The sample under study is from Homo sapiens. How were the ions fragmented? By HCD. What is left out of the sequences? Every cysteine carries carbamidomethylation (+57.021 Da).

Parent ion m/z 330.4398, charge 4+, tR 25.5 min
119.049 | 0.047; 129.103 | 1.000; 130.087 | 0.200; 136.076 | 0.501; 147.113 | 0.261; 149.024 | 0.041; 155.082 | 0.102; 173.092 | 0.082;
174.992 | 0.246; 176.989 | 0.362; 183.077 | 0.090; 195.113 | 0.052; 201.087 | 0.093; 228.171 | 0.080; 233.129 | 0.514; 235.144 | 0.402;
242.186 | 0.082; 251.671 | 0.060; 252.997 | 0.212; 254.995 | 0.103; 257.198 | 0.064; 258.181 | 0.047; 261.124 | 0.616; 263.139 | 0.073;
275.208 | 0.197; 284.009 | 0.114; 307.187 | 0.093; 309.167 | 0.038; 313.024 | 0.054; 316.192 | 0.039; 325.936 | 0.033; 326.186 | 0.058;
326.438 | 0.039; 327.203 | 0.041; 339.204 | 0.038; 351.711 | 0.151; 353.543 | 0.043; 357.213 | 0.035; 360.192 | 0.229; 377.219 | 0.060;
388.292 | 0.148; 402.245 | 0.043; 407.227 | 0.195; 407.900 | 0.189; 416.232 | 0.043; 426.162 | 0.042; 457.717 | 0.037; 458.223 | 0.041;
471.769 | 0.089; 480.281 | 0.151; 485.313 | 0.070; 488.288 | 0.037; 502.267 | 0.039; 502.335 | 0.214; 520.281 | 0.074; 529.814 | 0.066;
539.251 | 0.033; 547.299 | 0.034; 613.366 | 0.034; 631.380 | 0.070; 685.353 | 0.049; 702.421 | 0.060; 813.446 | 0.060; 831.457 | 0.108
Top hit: PYVKEAENLKK (99%)
Bond coverage: 10 of 10
Order not shown by the fragments: none
Peak identities:
ion	m/z
y(1)	147.113
y(2)	275.208
y(3)	388.292
y(4)	502.335
y(4)^2+	251.671
y(5)	631.380
y(5)^2+	316.192
y(6)	702.421
y(6)^2+	351.711
y(7)	831.457
y(7)^2+	416.232
y(8)^2+	480.281
y(9)^2+	529.814
y(9)^3+	353.543
y(10)^3+	407.900
b(2)	261.124
b(3)	360.192
b(4)	488.288
b(5)^2+	309.167
y(1)-18	129.103
y(1)-17	130.087
y(2)-18	257.198
y(2)-17	258.181
y(4)-17	485.313
y(5)-18	613.366
y(5)-18^2+	307.187
y(7)-18	813.446
y(7)-18^2+	407.227
y(8)-17^2+	471.769
b(8)-17^2+	457.717
a(2)	233.129
prec-18^4+	325.936
prec-17^4+	326.186
int EA-28	173.092
int EA-18	183.077
int EA	201.087
int VK	228.171
int YV-28	235.144
int LK	242.186
int YV	263.139
int VKE-18	339.204
int VKE	357.213
int KEAE	458.223
immonium Y	136.076
prec-17^4+ 13C	326.438